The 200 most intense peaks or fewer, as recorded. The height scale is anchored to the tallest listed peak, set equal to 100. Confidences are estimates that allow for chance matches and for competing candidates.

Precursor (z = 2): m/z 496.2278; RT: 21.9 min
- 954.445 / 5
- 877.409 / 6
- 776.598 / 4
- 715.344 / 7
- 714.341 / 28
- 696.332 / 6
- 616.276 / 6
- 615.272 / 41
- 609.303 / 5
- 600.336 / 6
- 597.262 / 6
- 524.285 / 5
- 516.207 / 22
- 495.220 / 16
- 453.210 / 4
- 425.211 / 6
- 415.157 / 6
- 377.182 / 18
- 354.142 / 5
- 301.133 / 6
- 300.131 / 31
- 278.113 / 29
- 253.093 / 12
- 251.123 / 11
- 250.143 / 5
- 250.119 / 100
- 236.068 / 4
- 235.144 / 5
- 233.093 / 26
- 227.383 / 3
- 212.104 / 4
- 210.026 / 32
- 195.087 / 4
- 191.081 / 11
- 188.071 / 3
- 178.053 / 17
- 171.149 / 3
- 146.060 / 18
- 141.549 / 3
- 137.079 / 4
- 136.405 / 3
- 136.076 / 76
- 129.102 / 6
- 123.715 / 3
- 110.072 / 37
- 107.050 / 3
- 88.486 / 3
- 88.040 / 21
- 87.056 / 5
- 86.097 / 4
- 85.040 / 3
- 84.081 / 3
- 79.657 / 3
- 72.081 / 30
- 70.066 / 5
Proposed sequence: NYVVTDHGS
Conf.: 99%
Mods: none
Monoisotopic mass: 990.4407 Da
Error: +0.4 ppm
Bonds covered: 6 of 8
Taxon: Homo sapiens
Measured neutral mass: 990.441 Da
Stretches of unproven order: H7-S9
Matched peaks: 72.081 (immonium V), 87.056 (a(1)), 88.040 (y(1)-H2O), 110.072 (immonium H), 136.076 (immonium Y), 137.079 (immonium Y M+1), 195.087 (int HG), 250.119 (a(2)), 251.123 (a(2) M+1), 253.093 (int DH), 278.113 (b(2)), 300.131 (y(3)), 301.133 (y(3) M+1), 354.142 (int TDH), 377.182 (b(3)), 415.157 (y(4)), 453.210 (int VTDH), 516.207 (y(5)), 597.262 (y(6)-H2O), 615.272 (y(6)), 616.276 (y(6) M+1), 696.332 (y(7)-H2O), 714.341 (y(7)), 715.344 (y(7) M+1), 877.409 (y(8))

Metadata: Sample organism: Homo sapiens. The sample: material: cells; genotype: EGFR S1039A; extract: EGFR immunoprecipitate; method: AP-MS, Q Exactive. Fragmentation was done with HCD.